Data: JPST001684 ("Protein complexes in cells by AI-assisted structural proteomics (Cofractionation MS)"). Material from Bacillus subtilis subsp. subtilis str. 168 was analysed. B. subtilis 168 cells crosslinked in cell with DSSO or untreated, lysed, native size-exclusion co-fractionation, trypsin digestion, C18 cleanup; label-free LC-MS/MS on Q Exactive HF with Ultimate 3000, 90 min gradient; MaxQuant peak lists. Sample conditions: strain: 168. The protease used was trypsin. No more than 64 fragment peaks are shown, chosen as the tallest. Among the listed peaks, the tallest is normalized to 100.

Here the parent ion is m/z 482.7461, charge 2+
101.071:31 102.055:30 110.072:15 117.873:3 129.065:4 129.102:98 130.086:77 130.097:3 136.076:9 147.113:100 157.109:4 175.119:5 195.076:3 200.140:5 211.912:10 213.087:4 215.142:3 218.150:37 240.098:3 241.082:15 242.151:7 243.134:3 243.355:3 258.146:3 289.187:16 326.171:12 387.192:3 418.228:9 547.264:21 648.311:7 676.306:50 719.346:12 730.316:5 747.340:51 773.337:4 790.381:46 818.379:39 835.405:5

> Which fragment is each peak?
147.113: y1 +K; 218.150: y2 +A; 289.187: y3 +A; 547.264: b4; 676.306: b5 +E; 747.340: b6 +A; 818.379: b7 +A; 129.102: y1-18; 130.086: y1-17; 200.140: y2-18; 790.381: y7-18; 730.316: b6-17; 648.311: a5; 719.346: a6; 102.055: immonium E

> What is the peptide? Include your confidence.
RFNEEAAK
P(correct): 99%
Close rivals: -

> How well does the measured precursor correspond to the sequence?
Theoretical m/z = 482.7460, thus error = +0.3 ppm.